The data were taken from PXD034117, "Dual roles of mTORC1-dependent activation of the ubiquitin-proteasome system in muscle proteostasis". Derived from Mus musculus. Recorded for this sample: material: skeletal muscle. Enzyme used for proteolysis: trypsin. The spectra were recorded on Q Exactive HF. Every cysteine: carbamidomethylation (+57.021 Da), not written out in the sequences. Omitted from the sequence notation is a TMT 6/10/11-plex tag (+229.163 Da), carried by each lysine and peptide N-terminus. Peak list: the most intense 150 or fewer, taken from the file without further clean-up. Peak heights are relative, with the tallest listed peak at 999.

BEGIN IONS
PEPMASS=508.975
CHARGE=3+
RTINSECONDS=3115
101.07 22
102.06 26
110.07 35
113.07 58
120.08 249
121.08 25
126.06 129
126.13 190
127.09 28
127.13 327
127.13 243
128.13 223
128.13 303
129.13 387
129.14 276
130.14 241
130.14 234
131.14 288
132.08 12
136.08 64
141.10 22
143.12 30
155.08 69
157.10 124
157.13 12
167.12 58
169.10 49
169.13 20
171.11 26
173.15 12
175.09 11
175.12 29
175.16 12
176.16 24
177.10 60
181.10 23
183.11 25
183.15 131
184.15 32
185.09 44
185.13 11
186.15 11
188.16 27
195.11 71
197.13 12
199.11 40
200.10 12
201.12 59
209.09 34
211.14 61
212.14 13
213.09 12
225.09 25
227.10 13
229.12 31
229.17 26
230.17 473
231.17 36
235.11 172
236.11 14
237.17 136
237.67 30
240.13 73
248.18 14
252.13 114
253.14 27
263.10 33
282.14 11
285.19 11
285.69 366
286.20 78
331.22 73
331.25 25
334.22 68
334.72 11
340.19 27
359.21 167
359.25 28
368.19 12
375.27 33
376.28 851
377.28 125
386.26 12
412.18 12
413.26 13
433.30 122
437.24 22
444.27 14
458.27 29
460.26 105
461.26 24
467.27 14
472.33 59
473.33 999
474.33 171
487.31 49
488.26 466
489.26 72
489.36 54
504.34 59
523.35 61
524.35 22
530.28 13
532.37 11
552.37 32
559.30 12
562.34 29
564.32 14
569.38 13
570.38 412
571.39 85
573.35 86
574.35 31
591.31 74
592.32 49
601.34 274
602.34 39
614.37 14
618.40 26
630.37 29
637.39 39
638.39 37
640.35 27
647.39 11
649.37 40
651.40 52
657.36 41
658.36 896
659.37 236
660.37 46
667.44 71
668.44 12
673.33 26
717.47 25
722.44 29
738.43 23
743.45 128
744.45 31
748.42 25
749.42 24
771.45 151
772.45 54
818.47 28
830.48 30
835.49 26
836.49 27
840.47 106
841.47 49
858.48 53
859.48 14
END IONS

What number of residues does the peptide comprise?
10 residues.

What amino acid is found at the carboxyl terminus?
Lysine, symbol K.

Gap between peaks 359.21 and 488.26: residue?
The difference is 129.05, which corresponds to glutamate (E), residue mass 129.04.

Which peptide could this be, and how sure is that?
EELGISPPPK 99%

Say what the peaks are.
102.06	immonium E
126.13	reporter ion
127.13	reporter ion
127.13	reporter ion
128.13	reporter ion
128.13	reporter ion
129.13	reporter ion
129.14	reporter ion
130.14	reporter ion
130.14	reporter ion
131.14	reporter ion
143.12	LG-CO internal
157.10	SP-CO internal
167.12	PP-CO internal
171.11	LG internal
183.11	IS-H2O internal
185.09	SP internal
195.11	PP internal
201.12	IS internal
230.17	whole tag
231.17	whole tag M+1
237.17	y2++
237.67	y2++ M+1
282.14	SPP internal
285.69	y3++
286.20	y3++ M+1
331.22	a1
334.22	y4++
334.72	y4++ M+1
359.21	b1
359.25	y1-NH3
376.28	y1
377.28	y1 M+1
460.26	a2
461.26	a2 M+1
473.33	y2
474.33	y2 M+1
488.26	b2
489.26	b2 M+1
552.37	y3-H2O
570.38	y3
571.39	y3 M+1
573.35	a3
574.35	a3 M+1
601.34	b3
602.34	b3 M+1
630.37	a4
640.35	b4-H2O
658.36	b4
659.37	b4 M+1
660.37	b4 M+2
667.44	y4
668.44	y4 M+1
743.45	a5
744.45	a5 M+1
771.45	b5
772.45	b5 M+1
830.48	a6
840.47	b6-H2O
841.47	b6-H2O M+1
858.48	b6
859.48	b6 M+1

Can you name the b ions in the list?
b1, b2, b3, b4, b5 and b6.